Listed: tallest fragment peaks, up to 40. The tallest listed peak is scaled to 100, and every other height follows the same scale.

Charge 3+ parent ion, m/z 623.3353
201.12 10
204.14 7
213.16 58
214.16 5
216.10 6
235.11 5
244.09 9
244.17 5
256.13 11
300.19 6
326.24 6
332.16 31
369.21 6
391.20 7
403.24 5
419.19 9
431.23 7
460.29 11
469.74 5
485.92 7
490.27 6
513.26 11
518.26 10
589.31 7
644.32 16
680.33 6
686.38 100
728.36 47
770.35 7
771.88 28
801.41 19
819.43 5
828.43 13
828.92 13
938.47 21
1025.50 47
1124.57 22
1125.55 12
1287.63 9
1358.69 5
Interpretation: IVLSPAYVSHDPEALTR [99%]
Precursor error: +0.1 ppm | Explained intensity: 81% | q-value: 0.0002 | Peptide ends: one end was not made by the enzyme | Order taken from the database: I1-V2, P12-E13, A14-R17
Explained peaks: 460.29 y4; 686.38 y6 +PE; 801.41 y7 +D; 938.47 y8 +H; 469.74 y8^2+; 1025.50 y9 +S; 513.26 y9^2+; 1124.57 y10 +V; 1287.63 y11 +Y; 644.32 y11^2+; 1358.69 y12 +A; 728.36 y13^2+ +P; 771.88 y14^2+ +S; 828.43 y15^2+ +L; 213.16 b2 +IV; 326.24 b3 +L; 819.43 y15-18^2+; 235.11 internal AY; 256.13 internal SPA; 300.19 internal VLS; 332.16 internal PAY; 419.19 internal SPAY; 431.23 internal PAYV; 518.26 internal PAYVS

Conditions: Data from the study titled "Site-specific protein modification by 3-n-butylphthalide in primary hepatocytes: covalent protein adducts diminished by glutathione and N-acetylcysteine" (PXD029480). The sample was prepared from Rattus norvegicus. Digested with trypsin. The instrument in this experiment was Q Exactive HF-X.